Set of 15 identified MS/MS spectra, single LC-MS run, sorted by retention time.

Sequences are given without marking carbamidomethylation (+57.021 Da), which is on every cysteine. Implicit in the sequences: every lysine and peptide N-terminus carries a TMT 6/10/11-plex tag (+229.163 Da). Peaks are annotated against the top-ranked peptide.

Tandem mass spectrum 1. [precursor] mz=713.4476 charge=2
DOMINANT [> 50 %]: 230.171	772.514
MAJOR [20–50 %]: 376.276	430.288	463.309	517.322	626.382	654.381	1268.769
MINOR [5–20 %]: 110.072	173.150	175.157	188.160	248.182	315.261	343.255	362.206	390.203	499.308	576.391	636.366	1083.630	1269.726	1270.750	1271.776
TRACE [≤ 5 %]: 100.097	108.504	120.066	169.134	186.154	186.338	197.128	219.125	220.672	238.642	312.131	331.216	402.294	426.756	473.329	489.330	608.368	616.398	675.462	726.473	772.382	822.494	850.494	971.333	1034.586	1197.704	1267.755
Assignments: y1 +K 376.276 | y2 +S 463.309 | y3 +L 576.391 | y4 +V 675.462 | y5 +P 772.514 | y8 +SSH 1083.630 | b1 +L 343.255 | b2 +S 430.288 | b3 +S 517.322 | b4 +H 654.381 | b6 +PV 850.494 | b3-H2O 499.308 | b4-H2O 636.366 | a1 315.261 | a2 402.294 | a3 489.330 | a4 626.382 | internal PV-CO 169.134 | internal PV 197.128 | internal SSH 312.131 | H immonium 110.072 | cleaved tag 230.171
Top candidate: LSSHPVLSK
P(correct): 0.99
Could also be: none found
PTMs: only the fixed ones; Explained intensity: 70%; Bonds covered: 8 of 8; Protein's organism: Homo sapiens; Residues whose order the peaks leave open: none

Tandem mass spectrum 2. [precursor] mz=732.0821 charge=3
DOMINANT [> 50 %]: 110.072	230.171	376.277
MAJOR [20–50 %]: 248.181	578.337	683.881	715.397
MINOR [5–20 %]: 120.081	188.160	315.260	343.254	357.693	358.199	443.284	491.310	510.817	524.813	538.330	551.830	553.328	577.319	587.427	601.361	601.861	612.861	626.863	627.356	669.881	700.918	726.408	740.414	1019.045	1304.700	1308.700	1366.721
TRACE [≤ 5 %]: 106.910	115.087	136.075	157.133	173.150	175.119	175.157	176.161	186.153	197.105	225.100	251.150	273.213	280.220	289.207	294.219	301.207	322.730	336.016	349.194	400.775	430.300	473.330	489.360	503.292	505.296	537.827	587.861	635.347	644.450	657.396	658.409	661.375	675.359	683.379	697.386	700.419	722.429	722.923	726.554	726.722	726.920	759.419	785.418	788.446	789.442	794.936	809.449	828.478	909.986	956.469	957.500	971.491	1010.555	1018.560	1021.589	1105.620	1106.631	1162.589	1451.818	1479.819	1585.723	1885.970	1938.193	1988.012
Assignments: y1 +K 376.277 | y2 +D 491.310 | y3 +S 578.337 | y4 +H 715.397 | y4²⁺ 358.199 | y5 +L 828.478 | y10 1366.721 | b1 +K 587.427 | b1²⁺ 294.219 | b2 +G 644.450 | b2²⁺ 322.730 | b5²⁺ +PSG 443.284 | b6²⁺ +Y 524.813 | b7 +G 1105.620 | b7²⁺ 553.328 | b8²⁺ +F 626.863 | b9²⁺ +N 683.881 | b10 +L 1479.819 | b10²⁺ 740.414 | b13²⁺ +HSD 909.986 | y4-H2O 697.386 | y4-H2O²⁺ 349.194 | b9-NH3²⁺ 675.359 | p-NH3³⁺ 726.408 | internal HS-CO 197.105 | internal HS 225.100 | internal LH 251.150 | H immonium 110.072 | F immonium 120.081 | Y immonium 136.075 | cleaved tag 230.171 | b7 isotope 1106.631
Top candidate: KGPSGYGFNLHSDK
P(correct): 0.99
Could also be: none found
PTMs: only the fixed ones; Explained intensity: 61%; Bonds covered: 12 of 13; Protein's organism: Homo sapiens; Residues whose order the peaks leave open: P3-S4

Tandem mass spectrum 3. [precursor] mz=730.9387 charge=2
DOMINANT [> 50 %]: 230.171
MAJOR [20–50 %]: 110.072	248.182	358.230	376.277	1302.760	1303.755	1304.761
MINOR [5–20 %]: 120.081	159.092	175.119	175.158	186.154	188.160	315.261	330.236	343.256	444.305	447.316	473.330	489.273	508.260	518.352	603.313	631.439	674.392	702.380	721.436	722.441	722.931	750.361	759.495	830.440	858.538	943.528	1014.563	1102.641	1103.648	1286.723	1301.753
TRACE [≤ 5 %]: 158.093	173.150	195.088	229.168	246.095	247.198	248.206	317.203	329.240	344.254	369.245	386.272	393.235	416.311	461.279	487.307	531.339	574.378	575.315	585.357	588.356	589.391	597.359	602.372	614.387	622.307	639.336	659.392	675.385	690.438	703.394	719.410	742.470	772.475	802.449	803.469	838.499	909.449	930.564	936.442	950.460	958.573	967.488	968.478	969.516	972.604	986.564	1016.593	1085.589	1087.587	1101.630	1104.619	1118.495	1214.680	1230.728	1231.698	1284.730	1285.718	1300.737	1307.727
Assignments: y1 +K 376.277 | y2 +A 447.316 | y3 +A 518.352 | y4 +L 631.439 | y5 +Q 759.495 | y7 +NV 972.604 | y8 +M 1103.648 | b1 +Q 358.230 | b2 +M 489.273 | b3 +N 603.313 | b4 +V 702.380 | b5 +Q 830.440 | b6 +L 943.528 | b7 +A 1014.563 | b8 +A 1085.589 | y5-NH3 742.470 | a1 330.236 | a2 461.279 | a3 575.315 | a4 674.392 | a5 802.449 | a7 986.564 | cleaved tag 230.171
Top candidate: QMNVQLAAK
P(correct): 0.99
Could also be: none found
PTMs: only the fixed ones; Explained intensity: 42%; Bonds covered: 8 of 8; Protein's organism: Homo sapiens; Residues whose order the peaks leave open: none

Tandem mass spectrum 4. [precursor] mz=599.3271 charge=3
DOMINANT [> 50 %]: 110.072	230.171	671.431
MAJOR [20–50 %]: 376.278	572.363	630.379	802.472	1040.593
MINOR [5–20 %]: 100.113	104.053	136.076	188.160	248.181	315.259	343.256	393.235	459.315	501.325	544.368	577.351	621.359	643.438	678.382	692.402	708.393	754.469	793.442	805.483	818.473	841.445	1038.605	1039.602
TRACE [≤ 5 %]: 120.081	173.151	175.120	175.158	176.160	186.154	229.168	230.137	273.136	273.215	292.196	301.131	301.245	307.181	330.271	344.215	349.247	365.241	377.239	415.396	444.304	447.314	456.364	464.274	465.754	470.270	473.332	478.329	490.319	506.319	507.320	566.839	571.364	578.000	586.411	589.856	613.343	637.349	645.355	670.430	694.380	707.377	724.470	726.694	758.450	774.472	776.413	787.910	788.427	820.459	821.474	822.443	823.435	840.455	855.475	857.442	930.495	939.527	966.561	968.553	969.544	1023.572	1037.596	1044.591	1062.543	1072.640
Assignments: y1 +K 376.278 | y2 +M 507.320 | y3 +N 621.359 | y4 +G 678.382 | y5 +Y 841.445 | b1 +L 343.256 | b2 +T 444.304 | b3 +G 501.325 | b4 +A 572.363 | b5 +V 671.431 | b6 +M[+15.9949] 818.473 | b6-CH4SO 754.469 | a1 315.259 | a3 473.332 | a4 544.368 | a5 643.438 | internal HY-CO 273.136 | internal HY 301.131 | M immonium 104.053 | H immonium 110.072 | Y immonium 136.076 | cleaved tag 230.171
Top candidate: LTGAVM[+15.9949]HYGNMK
P(correct): 0.95
Could also be: none found
PTMs: oxidation on M6; Explained intensity: 59%; Bonds covered: 11 of 11; Residues whose order the peaks leave open: none

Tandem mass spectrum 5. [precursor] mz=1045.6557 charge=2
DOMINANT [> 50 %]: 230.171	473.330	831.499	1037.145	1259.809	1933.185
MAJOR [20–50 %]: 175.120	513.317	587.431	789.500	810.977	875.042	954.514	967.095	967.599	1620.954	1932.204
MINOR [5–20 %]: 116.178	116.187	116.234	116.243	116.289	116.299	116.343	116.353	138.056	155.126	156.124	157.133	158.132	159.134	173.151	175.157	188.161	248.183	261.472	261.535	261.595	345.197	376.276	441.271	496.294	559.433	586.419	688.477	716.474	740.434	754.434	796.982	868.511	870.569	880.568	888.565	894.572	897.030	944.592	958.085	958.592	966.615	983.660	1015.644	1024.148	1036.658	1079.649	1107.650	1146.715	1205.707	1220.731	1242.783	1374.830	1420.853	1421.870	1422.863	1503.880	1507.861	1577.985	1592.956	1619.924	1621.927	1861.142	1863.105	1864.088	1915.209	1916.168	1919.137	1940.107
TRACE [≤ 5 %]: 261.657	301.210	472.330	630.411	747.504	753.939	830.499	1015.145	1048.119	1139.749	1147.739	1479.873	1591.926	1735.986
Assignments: y1 +R 175.120 | y4 +PIQ 513.317 | y5 +K 870.569 | y6 +L 983.660 | y7 +Y 1146.715 | y8 +L 1259.809 | y8²⁺ 630.411 | y9 +D 1374.830 | y10 +E 1503.880 | b1 +K 587.431 | b2 +E 716.474 | b3 +D 831.499 | b4 +L 944.592 | b5 +Y 1107.650 | b6 +L 1220.731 | b7 +K 1577.985 | b7²⁺ 789.500 | b9²⁺ +PI 894.572 | b10 +Q 1916.168 | b10²⁺ 958.592 | y4-NH3 496.294 | y8-NH3 1242.783 | a1 559.433 | a2 688.477 | a5 1079.649 | p-H2O²⁺ 1036.658 | p-NH3²⁺ 1037.145 | internal LYLK 747.504 | cleaved tag 230.171
Top candidate: KEDLYLKPIQR
P(correct): 0.99
Could also be: none found
PTMs: only the fixed ones; Explained intensity: 44%; Bonds covered: 9 of 10; Protein's organism: Homo sapiens; Residues whose order the peaks leave open: P8-I9

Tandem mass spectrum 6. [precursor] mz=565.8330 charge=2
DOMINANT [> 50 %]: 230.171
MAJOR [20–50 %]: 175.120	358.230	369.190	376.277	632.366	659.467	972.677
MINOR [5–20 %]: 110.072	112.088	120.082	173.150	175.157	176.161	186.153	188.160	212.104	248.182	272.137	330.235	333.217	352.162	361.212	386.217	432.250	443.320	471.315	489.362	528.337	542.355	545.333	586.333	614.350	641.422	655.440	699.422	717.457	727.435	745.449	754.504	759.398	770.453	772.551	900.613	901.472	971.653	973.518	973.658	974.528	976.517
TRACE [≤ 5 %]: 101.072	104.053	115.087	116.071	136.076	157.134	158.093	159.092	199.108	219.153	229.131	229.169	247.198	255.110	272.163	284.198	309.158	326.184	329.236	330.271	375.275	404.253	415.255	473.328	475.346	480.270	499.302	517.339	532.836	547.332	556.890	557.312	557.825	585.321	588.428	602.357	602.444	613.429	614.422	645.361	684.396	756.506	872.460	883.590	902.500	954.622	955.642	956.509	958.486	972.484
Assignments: y1 +R 175.120 | y3 +PN 386.217 | y4 +I 499.302 | y5 +S 586.333 | y6 +I 699.422 | y7 +A 770.453 | b1 +M 361.212 | b2 +A 432.250 | b3 +I 545.333 | b4 +S 632.366 | b5 +I 745.449 | y1-NH3 158.093 | y2-NH3 272.137 | y3-NH3 369.190 | b4-H2O 614.350 | b5-H2O 727.435 | a1 333.217 | a2 404.253 | a3 517.339 | a5 717.457 | internal AIS 272.163 | M immonium 104.053 | R-NH3 immonium 112.088 | cleaved tag 230.171
Top candidate: MAISIPNR
P(correct): 0.99
Could also be: none found
PTMs: only the fixed ones; Explained intensity: 39%; Bonds covered: 6 of 7; Protein's organism: Homo sapiens; Residues whose order the peaks leave open: P6-N7

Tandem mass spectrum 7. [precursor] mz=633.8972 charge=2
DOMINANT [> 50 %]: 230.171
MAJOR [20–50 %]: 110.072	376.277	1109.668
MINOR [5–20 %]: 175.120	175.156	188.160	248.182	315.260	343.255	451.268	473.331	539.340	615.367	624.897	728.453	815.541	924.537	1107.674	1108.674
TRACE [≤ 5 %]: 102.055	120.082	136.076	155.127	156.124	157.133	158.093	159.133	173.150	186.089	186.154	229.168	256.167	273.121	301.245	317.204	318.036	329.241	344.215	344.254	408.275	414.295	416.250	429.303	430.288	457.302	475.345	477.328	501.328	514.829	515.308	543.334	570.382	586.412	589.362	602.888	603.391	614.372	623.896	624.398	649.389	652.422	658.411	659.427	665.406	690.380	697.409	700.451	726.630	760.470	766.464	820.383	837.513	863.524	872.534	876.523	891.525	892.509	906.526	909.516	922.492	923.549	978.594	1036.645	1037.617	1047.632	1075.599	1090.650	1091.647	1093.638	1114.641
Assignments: y1 +K 376.277 | y2 +Y 539.340 | y3 +L 652.422 | y4 +N 766.464 | y5 +A 837.513 | y6 +S 924.537 | b1 +I 343.255 | b2 +S 430.288 | b3 +A 501.328 | b4 +N 615.367 | b5 +L 728.453 | b6 +Y 891.525 | y6-H2O 906.526 | a1 315.260 | a3 473.331 | a6 863.524 | p-H2O²⁺ 624.897 | internal SAN 273.121 | Y immonium 136.076 | cleaved tag 230.171
Top candidate: ISANLYK
P(correct): 0.99
Could also be: none found
PTMs: only the fixed ones; Explained intensity: 48%; Bonds covered: 6 of 6; Protein's organism: Homo sapiens; Residues whose order the peaks leave open: none

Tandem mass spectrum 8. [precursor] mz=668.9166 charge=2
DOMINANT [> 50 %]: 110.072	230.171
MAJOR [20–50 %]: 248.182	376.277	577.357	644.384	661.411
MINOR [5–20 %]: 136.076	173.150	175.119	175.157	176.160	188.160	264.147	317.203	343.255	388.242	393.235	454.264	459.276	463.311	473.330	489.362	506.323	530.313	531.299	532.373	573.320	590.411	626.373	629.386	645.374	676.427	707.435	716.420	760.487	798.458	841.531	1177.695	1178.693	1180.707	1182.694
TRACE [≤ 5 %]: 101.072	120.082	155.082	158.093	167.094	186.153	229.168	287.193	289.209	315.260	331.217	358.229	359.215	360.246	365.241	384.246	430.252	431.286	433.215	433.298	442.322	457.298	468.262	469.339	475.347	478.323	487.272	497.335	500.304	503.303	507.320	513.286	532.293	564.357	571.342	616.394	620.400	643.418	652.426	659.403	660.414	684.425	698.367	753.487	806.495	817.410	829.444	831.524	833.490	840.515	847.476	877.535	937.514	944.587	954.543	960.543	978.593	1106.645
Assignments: y1 +K 376.277 | y2 +S 463.311 | y3 +T 564.357 | y4 +P 661.411 | y5 +V 760.487 | y6 +A 831.524 | b1 +Y 393.235 | b2 +L 506.323 | b3 +A 577.357 | b4 +V 676.427 | y4-NH3 644.384 | a1 365.241 | a2 478.323 | Y immonium 136.076 | cleaved tag 230.171
Top candidate: YLAVPTSK
P(correct): 0.99
Could also be: none found
PTMs: only the fixed ones; Explained intensity: 36%; Bonds covered: 7 of 7; Protein's organism: Homo sapiens; Residues whose order the peaks leave open: none
Looks chimeric with: EATIPGHLNSYTIK [z=3] - b2 430.252 | y2 489.362 | b3 531.299 | y3 590.411 | b6 798.458 | y6 954.543

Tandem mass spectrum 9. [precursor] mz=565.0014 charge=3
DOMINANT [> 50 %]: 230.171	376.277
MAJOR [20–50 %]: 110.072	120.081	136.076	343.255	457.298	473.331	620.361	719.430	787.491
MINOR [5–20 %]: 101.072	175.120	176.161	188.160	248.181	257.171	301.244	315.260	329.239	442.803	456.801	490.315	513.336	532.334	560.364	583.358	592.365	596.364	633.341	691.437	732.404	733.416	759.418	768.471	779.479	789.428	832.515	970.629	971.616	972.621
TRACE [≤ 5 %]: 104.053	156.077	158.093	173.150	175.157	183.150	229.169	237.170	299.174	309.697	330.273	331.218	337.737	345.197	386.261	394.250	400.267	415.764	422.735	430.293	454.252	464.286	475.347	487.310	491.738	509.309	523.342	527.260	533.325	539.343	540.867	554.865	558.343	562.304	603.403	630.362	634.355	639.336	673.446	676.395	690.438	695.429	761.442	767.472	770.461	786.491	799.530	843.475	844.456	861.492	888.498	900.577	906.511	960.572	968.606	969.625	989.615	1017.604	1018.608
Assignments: y1 +K 376.277 | y2 +H 513.336 | y2²⁺ 257.171 | y3 +Y 676.395 | y4 +G 733.416 | b1 +V 329.239 | b2 +Q 457.298 | b3 +Y 620.361 | b4 +V 719.430 | b5 +I 832.515 | b6 +Q 960.572 | b7 +G 1017.604 | y5-NH3 844.456 | y5-NH3²⁺ 422.735 | a1 301.244 | a3 592.365 | a4 691.437 | internal IQG 299.174 | Q immonium 101.072 | H immonium 110.072 | Y immonium 136.076 | cleaved tag 230.171 | b7 isotope 1018.608
Top candidate: VQYVIQGYHK
P(correct): 0.99
Could also be: none found
PTMs: only the fixed ones; Explained intensity: 48%; Bonds covered: 9 of 9; Protein's organism: Homo sapiens; Residues whose order the peaks leave open: none

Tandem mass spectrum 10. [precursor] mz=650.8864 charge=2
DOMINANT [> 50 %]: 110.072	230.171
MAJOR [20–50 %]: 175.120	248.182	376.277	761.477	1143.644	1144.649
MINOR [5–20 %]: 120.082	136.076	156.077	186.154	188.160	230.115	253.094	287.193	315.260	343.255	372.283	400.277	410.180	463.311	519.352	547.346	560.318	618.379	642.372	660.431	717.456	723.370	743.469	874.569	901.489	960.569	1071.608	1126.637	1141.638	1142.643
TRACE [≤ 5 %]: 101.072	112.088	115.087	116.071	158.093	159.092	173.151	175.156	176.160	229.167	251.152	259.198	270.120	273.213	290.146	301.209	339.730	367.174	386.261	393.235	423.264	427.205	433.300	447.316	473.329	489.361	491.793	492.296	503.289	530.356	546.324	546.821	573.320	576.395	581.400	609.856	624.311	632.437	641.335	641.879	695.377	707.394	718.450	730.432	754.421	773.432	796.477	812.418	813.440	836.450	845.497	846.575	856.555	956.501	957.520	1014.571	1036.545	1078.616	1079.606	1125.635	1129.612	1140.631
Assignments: y1 +R 175.120 | y2 +D 290.146 | y3 +H 427.205 | y5 +TI 641.335 | y6 +I 754.421 | y7 +F 901.489 | y8 +L 1014.571 | b1 +G 287.193 | b2 +L 400.277 | b3 +F 547.346 | b4 +I 660.431 | b5 +T 761.477 | b6 +I 874.569 | b8 +HD 1126.637 | y1-NH3 158.093 | y3-NH3 410.180 | y5-NH3 624.311 | b5-H2O 743.469 | b6-H2O 856.555 | a1 259.198 | a2 372.283 | a3 519.352 | a4 632.437 | p-H2O²⁺ 641.879 | p-NH3²⁺ 642.372 | H immonium 110.072 | R-NH3 immonium 112.088 | F immonium 120.082 | cleaved tag 230.171
Top candidate: GLFITIHDR
P(correct): 0.99
Could also be: none found
PTMs: only the fixed ones; Explained intensity: 48%; Bonds covered: 8 of 8; Protein's organism: Homo sapiens; Residues whose order the peaks leave open: none

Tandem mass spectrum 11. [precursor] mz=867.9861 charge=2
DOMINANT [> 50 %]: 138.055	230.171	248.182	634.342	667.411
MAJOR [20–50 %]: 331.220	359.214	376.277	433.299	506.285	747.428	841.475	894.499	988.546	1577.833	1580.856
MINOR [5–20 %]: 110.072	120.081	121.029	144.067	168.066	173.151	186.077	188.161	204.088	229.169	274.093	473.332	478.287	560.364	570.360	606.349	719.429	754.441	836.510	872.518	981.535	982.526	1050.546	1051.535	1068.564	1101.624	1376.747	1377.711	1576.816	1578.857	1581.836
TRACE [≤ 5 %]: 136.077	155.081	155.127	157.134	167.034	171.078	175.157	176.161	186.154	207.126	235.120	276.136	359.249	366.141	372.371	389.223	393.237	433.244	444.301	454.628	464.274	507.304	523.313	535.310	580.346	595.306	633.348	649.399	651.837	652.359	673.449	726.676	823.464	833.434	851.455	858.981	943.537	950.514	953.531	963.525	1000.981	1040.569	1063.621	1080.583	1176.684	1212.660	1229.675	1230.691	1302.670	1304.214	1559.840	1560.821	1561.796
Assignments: y1 +K 376.277 | y2 +G 433.299 | y3 +H 570.360 | y4 +P 667.411 | y5 +S 754.441 | y6 +S 841.475 | y7 +F 988.546 | y8 +L 1101.624 | y9 +Q 1229.675 | y10 +F 1376.747 | b1 +E 359.214 | b2 +F 506.285 | b3 +Q 634.342 | b4 +L 747.428 | b5 +F 894.499 | b6 +S 981.535 | b7 +S 1068.564 | b9 +PH 1302.670 | b9²⁺ 651.837 | y1-NH3 359.249 | y4-H2O 649.399 | y6-H2O 823.464 | y9-NH3 1212.660 | b6-H2O 963.525 | b7-H2O 1050.546 | b7-NH3 1051.535 | a1 331.220 | a2 478.287 | a3 606.349 | a4 719.429 | a6 953.531 | a7 1040.569 | p-H2O²⁺ 858.981 | internal PH-CO 207.126 | internal PH 235.120 | internal FQ 276.136 | H immonium 110.072 | F immonium 120.081 | cleaved tag 230.171
Top candidate: EFQLFSSPHGK
P(correct): 0.99
Could also be: none found
PTMs: only the fixed ones; Explained intensity: 59%; Bonds covered: 10 of 10; Protein's organism: Homo sapiens; Residues whose order the peaks leave open: none

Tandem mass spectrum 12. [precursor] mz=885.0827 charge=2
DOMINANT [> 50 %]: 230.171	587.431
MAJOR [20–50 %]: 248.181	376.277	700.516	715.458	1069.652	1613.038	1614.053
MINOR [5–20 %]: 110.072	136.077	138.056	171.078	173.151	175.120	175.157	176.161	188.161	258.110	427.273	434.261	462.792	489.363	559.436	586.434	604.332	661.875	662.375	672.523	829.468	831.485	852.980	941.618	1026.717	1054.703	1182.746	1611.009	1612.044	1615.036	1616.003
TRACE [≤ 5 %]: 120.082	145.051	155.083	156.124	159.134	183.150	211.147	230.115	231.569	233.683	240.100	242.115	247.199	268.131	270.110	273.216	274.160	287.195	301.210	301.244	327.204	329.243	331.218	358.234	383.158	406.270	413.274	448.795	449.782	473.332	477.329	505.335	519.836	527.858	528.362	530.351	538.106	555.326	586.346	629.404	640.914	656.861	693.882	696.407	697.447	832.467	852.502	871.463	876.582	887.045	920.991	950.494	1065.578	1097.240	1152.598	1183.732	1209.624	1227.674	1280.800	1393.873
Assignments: y1 +K 376.277 | y2 +L 489.363 | y4 +PE 715.458 | y8 1069.652 | y9 +I 1182.746 | b1 +K 587.431 | b2 +I 700.516 | b5 +PSG 941.618 | b6 +L 1054.703 | b6²⁺ 527.858 | b8 +PE 1280.800 | b9 +L 1393.873 | b9²⁺ 697.447 | a1 559.436 | a2 672.523 | a6 1026.717 | internal PSG 242.115 | cleaved tag 230.171
Top candidate: KIPSGLPELK
P(correct): 0.95
Could also be: none found
PTMs: only the fixed ones; Explained intensity: 48%; Bonds covered: 6 of 9; Protein's organism: Homo sapiens; Residues whose order the peaks leave open: P3-G5, P7-E8

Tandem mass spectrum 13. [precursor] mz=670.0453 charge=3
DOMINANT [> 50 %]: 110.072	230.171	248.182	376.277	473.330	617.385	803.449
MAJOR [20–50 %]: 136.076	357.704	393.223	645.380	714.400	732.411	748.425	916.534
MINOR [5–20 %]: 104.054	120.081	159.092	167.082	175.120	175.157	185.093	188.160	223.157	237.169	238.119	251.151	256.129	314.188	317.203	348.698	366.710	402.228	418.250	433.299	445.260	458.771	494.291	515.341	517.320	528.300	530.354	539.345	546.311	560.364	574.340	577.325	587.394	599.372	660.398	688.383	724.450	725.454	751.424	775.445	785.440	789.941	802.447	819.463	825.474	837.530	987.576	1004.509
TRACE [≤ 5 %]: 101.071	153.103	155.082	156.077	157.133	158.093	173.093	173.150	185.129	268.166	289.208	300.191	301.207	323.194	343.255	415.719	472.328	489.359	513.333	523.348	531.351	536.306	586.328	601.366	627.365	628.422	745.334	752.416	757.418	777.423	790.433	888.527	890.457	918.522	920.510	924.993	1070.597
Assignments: y1 +K 376.277 | y2 +P 473.330 | y2²⁺ 237.169 | y3 +S 560.364 | y4 +G 617.385 | y5 +M 748.425 | y6 +A 819.463 | y7 +T 920.510 | b1 +S 317.203 | b2 +Q 445.260 | b3 +T 546.311 | b4 +V 645.380 | b5 +S 732.411 | b6 +A 803.449 | b7 +I 916.534 | b8 +A 987.576 | y4-H2O 599.372 | y4-H2O²⁺ 300.191 | b3-H2O 528.300 | b4-H2O 627.365 | b5-H2O 714.400 | b6-H2O 785.440 | a1 289.208 | internal AT-H2O 155.082 | internal AI-CO 157.133 | internal SP-H2O 167.082 | internal AT 173.093 | internal SP 185.093 | internal AI 185.129 | Q immonium 101.071 | M immonium 104.054 | cleaved tag 230.171
Top candidate: SQTVSAIATTAMGSPK
P(correct): 0.99
Could also be: none found
PTMs: only the fixed ones; Explained intensity: 54%; Bonds covered: 15 of 15; Protein's organism: Homo sapiens; Residues whose order the peaks leave open: none

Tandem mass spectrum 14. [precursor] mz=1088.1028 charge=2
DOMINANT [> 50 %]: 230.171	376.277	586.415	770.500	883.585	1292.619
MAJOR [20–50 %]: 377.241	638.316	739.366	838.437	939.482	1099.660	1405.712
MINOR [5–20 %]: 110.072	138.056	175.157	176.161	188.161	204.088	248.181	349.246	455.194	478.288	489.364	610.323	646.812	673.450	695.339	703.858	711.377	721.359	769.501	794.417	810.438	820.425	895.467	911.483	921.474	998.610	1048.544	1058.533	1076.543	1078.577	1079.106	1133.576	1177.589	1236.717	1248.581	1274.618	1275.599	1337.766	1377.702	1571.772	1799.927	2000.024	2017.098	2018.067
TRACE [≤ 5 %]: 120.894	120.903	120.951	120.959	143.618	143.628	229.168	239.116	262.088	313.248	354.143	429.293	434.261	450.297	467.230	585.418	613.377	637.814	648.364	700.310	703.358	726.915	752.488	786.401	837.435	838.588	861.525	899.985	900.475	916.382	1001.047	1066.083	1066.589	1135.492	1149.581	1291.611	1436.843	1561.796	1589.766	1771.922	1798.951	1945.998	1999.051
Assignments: y1 +K 376.277 | y2 +L 489.364 | y3 +P 586.415 | y4 +S 673.450 | y5 +P 770.500 | y6 +L 883.585 | y7 +D 998.610 | y8 +T 1099.660 | y9 +H 1236.717 | y10 +T 1337.766 | y11 +V 1436.843 | y14 +TCT 1798.951 | y14²⁺ 899.985 | b1 +F 377.241 | b2 +T 478.288 | b3 +C 638.316 | b4 +T 739.366 | b5 +V 838.437 | b6 +T 939.482 | b7 +H 1076.543 | b8 +T 1177.589 | b9 +D 1292.619 | b9²⁺ 646.812 | b10 +L 1405.712 | b10²⁺ 703.358 | b14 1799.927 | b14²⁺ 900.475 | y5-H2O 752.488 | b4-H2O 721.359 | b5-H2O 820.425 | b6-H2O 921.474 | b7-H2O 1058.533 | b9-H2O 1274.618 | b9-H2O²⁺ 637.814 | b12-H2O 1571.772 | b12-H2O²⁺ 786.401 | a1 349.246 | a2 450.297 | a3 610.323 | a4 711.377 | a5 810.438 | a6 911.483 | a7 1048.544 | a10 1377.702 | a14 1771.922 | p-H2O²⁺ 1079.106 | internal TH 239.116 | internal TC 262.088 | internal HTD 354.143 | internal HTDL 467.230 | H immonium 110.072 | cleaved tag 230.171 | b10²⁺ isotope 703.858
Top candidate: FTCTVTHTDLPSPLK
P(correct): 0.99
Could also be: none found
PTMs: only the fixed ones; Explained intensity: 83%; Bonds covered: 14 of 14; Residues whose order the peaks leave open: none

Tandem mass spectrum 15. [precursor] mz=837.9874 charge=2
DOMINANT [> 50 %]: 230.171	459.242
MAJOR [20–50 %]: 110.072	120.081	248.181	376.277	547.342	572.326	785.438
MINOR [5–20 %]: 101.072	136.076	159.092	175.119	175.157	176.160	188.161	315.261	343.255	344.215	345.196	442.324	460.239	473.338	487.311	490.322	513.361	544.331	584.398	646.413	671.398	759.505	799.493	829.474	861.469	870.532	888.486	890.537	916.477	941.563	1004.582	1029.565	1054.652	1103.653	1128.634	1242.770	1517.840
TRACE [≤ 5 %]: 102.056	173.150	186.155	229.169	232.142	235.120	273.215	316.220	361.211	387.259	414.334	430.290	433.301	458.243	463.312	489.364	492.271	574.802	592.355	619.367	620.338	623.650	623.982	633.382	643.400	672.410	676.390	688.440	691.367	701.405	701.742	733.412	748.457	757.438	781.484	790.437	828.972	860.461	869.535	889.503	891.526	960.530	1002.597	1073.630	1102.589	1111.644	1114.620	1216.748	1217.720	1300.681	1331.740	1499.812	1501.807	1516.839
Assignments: y1 +K 376.277 | y2 +N 490.322 | y3 +G 547.342 | y4 +V 646.413 | y6 +ML 890.537 | y7 +N 1004.582 | y8 +V 1103.653 | b1 +N 344.215 | b2 +D 459.242 | b3 +I 572.326 | b4 +V 671.398 | b5 +N 785.438 | b6 +M 916.477 | b7 +L 1029.565 | b8 +V 1128.634 | a1 316.220 | a3 544.331 | a4 643.400 | a6 888.486 | p-NH3²⁺ 829.474 | internal IVNM 458.243 | cleaved tag 230.171
Top candidate: NDIVNMLVGNK
P(correct): 0.99
Could also be: none found
PTMs: only the fixed ones; Explained intensity: 47%; Bonds covered: 10 of 10; Protein's organism: Homo sapiens; Residues whose order the peaks leave open: none

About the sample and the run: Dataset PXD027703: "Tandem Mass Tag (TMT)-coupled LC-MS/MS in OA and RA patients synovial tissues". The origin of the sample is Homo sapiens. The sample: run type: fraction series; material: synovial tissue; mixed groups: rheumatoid arthritis pools and osteoarthritis pools; extract: high pH reversed-phase peptide fraction. Enzymatic digestion was performed using trypsin. Spectra were recorded on Q Exactive using HCD fragmentation.